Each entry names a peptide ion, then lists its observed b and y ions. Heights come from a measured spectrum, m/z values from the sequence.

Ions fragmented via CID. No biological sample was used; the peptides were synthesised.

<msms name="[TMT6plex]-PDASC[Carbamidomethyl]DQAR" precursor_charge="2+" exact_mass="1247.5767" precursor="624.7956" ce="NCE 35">
<mz>175.119 246.156 325.140 327.223 374.215 442.250 489.242 513.287 600.319 649.272 736.304 760.350 807.341 875.377 922.368 1003.435 1074.472</mz>
<rel>20 20 20 10 649 879 60 120 150 30 60 170 999 929 50 120 150</rel>
<assignment>"y1" "y2" "y5++" "b1" "y3" "b2" "y4" "b3" "b4" "y5" "y6" "b5" "y7" "b6" "y8" "b7" "b8"</assignment>
</msms>

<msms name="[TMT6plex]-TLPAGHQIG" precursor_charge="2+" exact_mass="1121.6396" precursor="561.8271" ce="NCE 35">
<mz>396.722 403.740 444.302 454.241 467.769 511.262 524.311 541.355 612.392 669.413 679.352 806.472</mz>
<rel>20 100 30 70 999 20 619 90 20 40 40 110</rel>
<assignment>"y8++" "b6++" "b2" "y4" "b7++" "y5" "b8++" "b3" "b4" "b5" "y7" "b6"</assignment>
</msms>

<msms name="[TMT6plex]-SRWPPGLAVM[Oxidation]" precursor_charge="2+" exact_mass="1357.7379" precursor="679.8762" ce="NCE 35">
<mz>265.122 317.202 336.159 427.248 449.243 455.758 473.303 506.264 512.300 521.779 547.819 597.353 603.317 659.383 700.370 756.435 853.488 886.449 910.510 1023.594 1042.550 1094.631 1193.699</mz>
<rel>40 10 20 20 20 40 100 30 110 10 659 999 80 180 170 40 10 50 30 90 20 190 110</rel>
<assignment>"y2" "b1" "y3" "b5++" "y4" "b6++" "b2" "y5" "b7++" "y9++" "b8++" "b9++" "y6" "b3" "y7" "b4" "b5" "y8" "b6" "b7" "y9" "b8" "b9"</assignment>
</msms>

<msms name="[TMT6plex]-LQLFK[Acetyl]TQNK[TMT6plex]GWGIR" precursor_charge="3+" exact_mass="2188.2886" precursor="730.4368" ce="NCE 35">
<mz>288.203 343.254 345.224 451.289 471.313 473.295 501.813 530.317 531.304 565.842 584.397 588.325 594.346 622.864 644.870 731.465 801.493 803.457 830.003 859.999 901.571 923.043 924.028 945.583 951.554 1002.619 1008.096 1059.626 1130.677 1187.685 1244.720 1288.732 1458.838 1605.906</mz>
<rel>20 280 110 40 390 250 70 120 140 20 370 260 130 50 170 20 410 290 150 480 310 300 999 70 619 140 470 80 70 30 50 80 20 10</rel>
<assignment>"y2" "b1" "y3" "b5++" "b2" "y6++" "b6++" "y7++" "y4" "b7++" "b3" "y5" "y8++" "b8++" "y9++" "b4" "b9++" "y11++" "b10++" "y12++" "b5" "b11++" "y13++" "y6" "b12++" "b6" "b13++" "y7" "b7" "y8" "b8" "y9" "y10" "y11"</assignment>
</msms>

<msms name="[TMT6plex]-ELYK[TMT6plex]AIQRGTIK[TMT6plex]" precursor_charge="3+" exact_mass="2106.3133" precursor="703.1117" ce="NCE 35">
<mz>359.213 376.276 402.269 466.298 472.297 489.360 496.813 522.840 532.331 558.359 588.873 590.407 635.360 647.429 652.903 730.953 736.987 759.464 803.530 809.988 818.519 866.530 875.061 931.589 992.618 1044.673 1063.655 1115.710 1176.739 1304.798 1618.968</mz>
<rel>320 529 40 70 150 250 130 60 190 110 240 110 120 579 350 519 210 80 30 370 430 529 999 130 100 30 60 50 80 60 10</rel>
<assignment>"b1" "y1" "y5++" "y6++" "b2" "y2" "b4++" "y7++" "b5++" "y8++" "b6++" "y3" "b3" "y4" "b7++" "b8++" "y9++" "b9++" "y5" "b10++" "y10++" "b11++" "y11++" "y6" "b4" "y7" "b5" "y8" "b6" "b7" "b10"</assignment>
</msms>

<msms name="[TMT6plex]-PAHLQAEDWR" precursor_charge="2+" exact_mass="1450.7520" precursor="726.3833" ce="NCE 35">
<mz>327.223 361.198 398.260 476.225 535.319 546.288 605.268 639.327 648.403 676.305 776.462 804.363 847.499 917.448 976.541 1054.506 1091.568 1125.544 1277.648</mz>
<rel>20 839 40 30 60 60 10 30 100 30 40 30 20 40 50 50 999 10 20</rel>
<assignment>"b1" "y2" "b2" "y3" "b3" "b8++" "y4" "b9++" "b4" "y5" "b5" "y6" "b6" "y7" "b7" "y8" "b8" "y9" "b9"</assignment>
</msms>